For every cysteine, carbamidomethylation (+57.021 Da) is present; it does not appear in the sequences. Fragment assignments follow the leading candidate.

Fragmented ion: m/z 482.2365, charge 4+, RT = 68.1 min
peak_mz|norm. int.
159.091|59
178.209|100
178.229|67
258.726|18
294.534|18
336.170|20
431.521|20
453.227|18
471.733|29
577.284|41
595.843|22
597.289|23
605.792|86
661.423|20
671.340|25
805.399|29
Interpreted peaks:
y5 805.399
y6²⁺ 471.733
y8²⁺ 577.284
y9²⁺ 605.792
y9-NH3²⁺ 597.289
immonium W 159.091
Ranked matches: {"WFVPWGPNHCDK[GG]IR": "90%"}
Formula: C89H124N26O21S
Calculated mass: 1924.9155 Da
Backbone bonds with an ion: 4 of 13
Source protein: Protein wntless homolog (WLS, Q5T9L3)
Observed mass: 1924.917 Da
Residues the ladder does not order: W1-W5, P7-N8, C10-R14

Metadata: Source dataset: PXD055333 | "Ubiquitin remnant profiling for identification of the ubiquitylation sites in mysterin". Taxonomy: Homo sapiens. The proteins underwent trypsin digestion. Instrument: Orbitrap Fusion Lumos, HCD.